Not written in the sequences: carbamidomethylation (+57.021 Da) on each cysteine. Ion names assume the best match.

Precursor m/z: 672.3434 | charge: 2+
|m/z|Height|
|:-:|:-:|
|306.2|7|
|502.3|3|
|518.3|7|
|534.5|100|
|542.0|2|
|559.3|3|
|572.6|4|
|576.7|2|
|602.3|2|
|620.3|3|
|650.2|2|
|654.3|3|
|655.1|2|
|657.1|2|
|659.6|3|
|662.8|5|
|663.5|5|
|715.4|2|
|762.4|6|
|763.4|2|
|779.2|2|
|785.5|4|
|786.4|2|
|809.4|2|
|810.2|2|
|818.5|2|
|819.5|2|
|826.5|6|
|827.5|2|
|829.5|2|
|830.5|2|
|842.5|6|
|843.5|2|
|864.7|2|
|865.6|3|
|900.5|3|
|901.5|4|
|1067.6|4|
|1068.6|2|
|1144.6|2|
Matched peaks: 306.2 is y2; 518.3 is y4; 785.5 is y7; 842.5 is y8; 1067.6 is y11; 534.5 is y11++; 502.3 is b5; 559.3 is b6; 826.5 is b9; 663.5 is precursor-H2O++; 786.4 is y7 isotope; 827.5 is b9 isotope; 843.5 is y8 isotope; 1068.6 is y11 isotope
Putative IDs: {"YLPGAGPAVPDMR": "high"}
PTMs: none
Molecular formula: C60H94N16O17S
Theoretical neutral mass: 1342.6704 Da
Error: +1.4 ppm
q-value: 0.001
From protein: tRNA (guanine(26)-N(2))-dimethyltransferase (CHLRE_10g422000v5, A0A2K3D992)
Residues: 314-326
Order not shown by the fragments: Y1-L2, P3-A5, P7-V9, P10-D11, M12-R13

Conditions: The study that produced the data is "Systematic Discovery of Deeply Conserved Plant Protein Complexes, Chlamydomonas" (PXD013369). Sample from Chlamydomonas reinhardtii. Recorded for this sample: run type: fraction series; strain: UTEX 2337 (cell wall-less); material: whole cells; extract: nuclear extract (CelLytic PN kit); method: size exclusion fractionation (BioSep-SEC-s4000), Orbitrap Fusion; fraction: 27. The enzyme used for digestion was trypsin. Fragments were measured at unit resolution, so match them within 0.5 m/z.